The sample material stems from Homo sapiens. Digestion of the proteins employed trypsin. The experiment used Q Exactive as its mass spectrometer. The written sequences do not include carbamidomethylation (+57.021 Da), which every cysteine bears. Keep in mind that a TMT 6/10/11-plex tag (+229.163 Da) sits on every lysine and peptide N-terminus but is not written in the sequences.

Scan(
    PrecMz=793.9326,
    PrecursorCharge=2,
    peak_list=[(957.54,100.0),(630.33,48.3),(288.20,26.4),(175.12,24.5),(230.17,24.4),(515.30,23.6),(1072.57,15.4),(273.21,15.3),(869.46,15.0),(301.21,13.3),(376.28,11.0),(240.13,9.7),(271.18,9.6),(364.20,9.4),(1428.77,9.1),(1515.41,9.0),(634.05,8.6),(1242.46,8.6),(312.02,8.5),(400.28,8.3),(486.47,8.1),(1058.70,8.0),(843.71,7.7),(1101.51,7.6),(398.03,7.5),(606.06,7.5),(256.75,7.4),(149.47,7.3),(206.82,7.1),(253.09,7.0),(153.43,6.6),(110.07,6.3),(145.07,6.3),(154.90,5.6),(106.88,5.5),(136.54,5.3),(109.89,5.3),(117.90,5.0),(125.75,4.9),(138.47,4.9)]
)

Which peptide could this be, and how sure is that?
1. AVDDPAAITSEIR (prob. 99%)

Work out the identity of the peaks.
175.12  y1
230.17  intact tag
240.13  internal PAA
271.18  y2-NH3
273.21  a1
288.20  y2
301.21  b1
400.28  b2
515.30  b3
630.33  b4
869.46  b7
957.54  y9
1072.57  y10

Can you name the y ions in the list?
y1, y2, y9 and y10.

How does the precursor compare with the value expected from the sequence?
A theoretical m/z of 793.9330 puts the error at -0.5 ppm.